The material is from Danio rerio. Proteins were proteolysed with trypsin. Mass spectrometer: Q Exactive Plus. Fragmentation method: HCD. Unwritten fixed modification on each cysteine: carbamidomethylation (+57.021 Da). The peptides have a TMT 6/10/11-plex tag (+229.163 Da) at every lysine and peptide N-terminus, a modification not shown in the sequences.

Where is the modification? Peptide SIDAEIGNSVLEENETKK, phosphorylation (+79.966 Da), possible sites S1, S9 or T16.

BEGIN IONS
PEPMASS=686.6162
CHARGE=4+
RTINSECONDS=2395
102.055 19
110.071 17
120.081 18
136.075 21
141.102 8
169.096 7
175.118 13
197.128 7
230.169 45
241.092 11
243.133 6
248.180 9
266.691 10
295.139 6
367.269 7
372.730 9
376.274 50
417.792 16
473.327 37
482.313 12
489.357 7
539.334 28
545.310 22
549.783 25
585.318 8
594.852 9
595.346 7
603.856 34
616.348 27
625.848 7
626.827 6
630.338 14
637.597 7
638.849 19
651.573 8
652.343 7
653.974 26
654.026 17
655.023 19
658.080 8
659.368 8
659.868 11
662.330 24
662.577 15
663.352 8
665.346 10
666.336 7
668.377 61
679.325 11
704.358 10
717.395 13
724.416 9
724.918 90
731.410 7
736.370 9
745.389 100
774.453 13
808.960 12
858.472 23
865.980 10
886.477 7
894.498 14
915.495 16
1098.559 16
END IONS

For y6^2 at 603.856, y7^2 at 668.377 and y8^2 at 724.918, S9 gives a match and placement on T16 gives none. b3 at 545.310, b4 at 616.348 and b6 at 858.472 will fit S9 but will not fit S1. The modified site is S9, giving SIDAEIGNS[Phospho]VLEENETKK.

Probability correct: 99%
Fragment ions: imm(E) at 102.06, tag ion at 230.17, int EI at 243.13, y2^2 at 367.27, y1 at 376.27, y3^2 at 417.79, y4^2 at 482.31, y5^2 at 539.33, b3 at 545.31, y6-18^2 at 594.85, y6-17^2 at 595.35, y6^2 at 603.86, b4 at 616.35, y7-18^2 at 659.37, y7-17^2 at 659.87, y7^2 at 668.38, a5 at 717.40, y8^2 at 724.92, b5 at 745.39, y9^2 at 774.45, y10-98^2 at 808.96, b6 at 858.47, y11-98^2 at 865.98, y12-98^2 at 894.50, b7 at 915.50, b9-98 at 1098.56